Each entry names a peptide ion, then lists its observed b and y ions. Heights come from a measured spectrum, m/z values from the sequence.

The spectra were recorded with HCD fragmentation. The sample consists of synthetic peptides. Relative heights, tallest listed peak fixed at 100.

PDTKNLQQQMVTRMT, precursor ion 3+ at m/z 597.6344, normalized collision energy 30
120.066 (11.0%) = y1
213.087 (31.0%) = b2
251.106 (3.0%) = y2
304.165 (3.0%) = y5(2+)
314.135 (10.0%) = b3
335.182 (5.0%) = b6(2+)
369.685 (3.0%) = y6(2+)
399.211 (16.0%) = b7(2+)
407.207 (14.0%) = y3
433.715 (3.0%) = y7(2+)
442.230 (8.0%) = b4
463.241 (26.0%) = b8(2+)
497.744 (4.0%) = y8(2+)
508.255 (67.0%) = y4
527.270 (28.0%) = b9(2+)
556.273 (10.0%) = b5
561.773 (3.0%) = y9(2+)
592.790 (9.0%) = b10(2+)
607.323 (94.0%) = y5
669.357 (14.0%) = b6
738.364 (100.0%) = y6
770.899 (4.0%) = b13(2+)
789.908 (24.0%) = y13(2+)
797.415 (20.0%) = b7
836.419 (2.0%) = b14(2+)
847.422 (28.0%) = y14(2+)
866.422 (51.0%) = y7
925.474 (8.0%) = b8
994.481 (27.0%) = y8
1053.532 (3.0%) = b9
1122.539 (4.0%) = y9
1235.624 (2.0%) = y10
1349.666 (3.0%) = y11

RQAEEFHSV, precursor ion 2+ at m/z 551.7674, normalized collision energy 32
118.086 (1.0%) = y1
205.118 (8.0%) = y2
285.167 (1.0%) = b2
342.177 (9.0%) = y3
356.204 (1.0%) = b3
449.712 (43.0%) = b7(2+)
485.247 (6.0%) = b4
489.246 (3.0%) = y4
493.228 (33.0%) = b8(2+)
614.289 (42.0%) = b5
761.358 (100.0%) = b6
898.417 (9.0%) = b7

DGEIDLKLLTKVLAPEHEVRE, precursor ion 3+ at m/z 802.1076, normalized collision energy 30
148.060 (17.9%) = y1
173.056 (7.1%) = b2
302.098 (39.3%) = b3
335.169 (7.1%) = y5(2+)
403.230 (10.7%) = y3
415.182 (14.3%) = b4
448.217 (35.7%) = y7(2+)
483.736 (17.9%) = y8(2+)
530.209 (10.7%) = b5
589.812 (7.1%) = y10(2+)
613.853 (3.6%) = b11(2+)
643.293 (7.1%) = b6
653.859 (7.1%) = y11(2+)
663.387 (21.4%) = b12(2+)
669.331 (14.3%) = y5
704.383 (7.1%) = y12(2+)
719.929 (14.3%) = b13(2+)
755.448 (10.7%) = b14(2+)
771.388 (3.6%) = b7
817.467 (14.3%) = y14(2+)
881.515 (14.3%) = y15(2+)
884.472 (7.1%) = b8
895.427 (100.0%) = y7
938.057 (3.6%) = y16(2+)
966.464 (32.2%) = y8
995.570 (14.3%) = y17(2+)
997.556 (7.1%) = b9
1079.548 (28.6%) = y9
1098.604 (7.1%) = b10
1178.616 (7.1%) = y10

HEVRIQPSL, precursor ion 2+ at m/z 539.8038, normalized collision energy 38
110.071 (100.0%) = imm(H)
132.102 (4.0%) = y1
219.134 (10.0%) = y2
261.643 (10.0%) = b4(2+)
267.109 (26.0%) = b2
316.187 (23.0%) = y3
318.185 (3.0%) = b5(2+)
366.177 (3.0%) = b3
382.214 (39.0%) = b6(2+)
430.741 (8.0%) = b7(2+)
444.245 (1.0%) = y4
474.257 (8.0%) = b8(2+)
522.278 (13.0%) = b4
635.362 (9.0%) = b5
713.430 (7.0%) = y6
763.421 (34.0%) = b6
812.499 (42.0%) = y7
941.541 (56.0%) = y8
947.506 (2.0%) = b8

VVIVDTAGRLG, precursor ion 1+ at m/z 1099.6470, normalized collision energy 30
199.144 (9.0%) = b2
312.228 (14.0%) = b3
345.224 (3.0%) = y3
402.246 (4.0%) = y4
411.297 (5.0%) = b4
473.283 (6.0%) = y5
526.324 (4.0%) = b5
574.331 (100.0%) = y6
627.371 (5.0%) = b6
689.358 (6.0%) = y7
911.531 (23.0%) = b9
1024.615 (6.0%) = b10